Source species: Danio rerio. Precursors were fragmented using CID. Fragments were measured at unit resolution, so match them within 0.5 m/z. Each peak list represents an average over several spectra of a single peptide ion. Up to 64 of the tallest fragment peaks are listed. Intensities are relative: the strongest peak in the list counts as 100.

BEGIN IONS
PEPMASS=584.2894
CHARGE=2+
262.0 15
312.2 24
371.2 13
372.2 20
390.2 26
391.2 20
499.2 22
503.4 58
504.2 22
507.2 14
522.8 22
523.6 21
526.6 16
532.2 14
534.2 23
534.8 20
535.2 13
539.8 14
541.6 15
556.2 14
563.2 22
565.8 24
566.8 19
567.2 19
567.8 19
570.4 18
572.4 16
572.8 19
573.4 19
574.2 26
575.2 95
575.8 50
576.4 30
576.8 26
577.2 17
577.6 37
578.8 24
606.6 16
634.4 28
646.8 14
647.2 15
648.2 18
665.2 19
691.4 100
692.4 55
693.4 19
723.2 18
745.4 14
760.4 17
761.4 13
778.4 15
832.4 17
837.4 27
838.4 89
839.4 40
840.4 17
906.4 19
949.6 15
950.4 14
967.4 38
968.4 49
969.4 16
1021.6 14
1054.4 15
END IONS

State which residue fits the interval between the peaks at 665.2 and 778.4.
The peaks are 113.2 apart, matching leucine or isoleucine (L/I) with residue mass 113.1.

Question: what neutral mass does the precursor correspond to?
Taking the proton mass 1.00728 off the m/z and then multiplying by 2 gives 1166.564 Da.

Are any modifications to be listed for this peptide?
Nope.

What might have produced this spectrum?
* LSEFGMIQDK - very strong

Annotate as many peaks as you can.
mz,ion
262.0,y2
312.2,b3-H2O
372.2,y3-H2O
390.2,y3
503.4,y4
504.2,y4 13C
534.2,b5
575.2,parent-H2O^2+
634.4,y5
647.2,b6-H2O
665.2,b6
691.4,y6
692.4,y6 13C
760.4,b7-H2O
778.4,b7
838.4,y7
839.4,y7 13C
906.4,b8
967.4,y8
1021.6,b9
1054.4,y9

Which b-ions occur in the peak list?
b5, b6, b7, b8 and b9.

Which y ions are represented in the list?
y2, y3, y4, y5, y6, y7, y8 and y9.

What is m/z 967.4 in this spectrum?
Ion y8 is the peak at m/z 967.4: the last 8 residues (EFGMIQDK), charge 1+.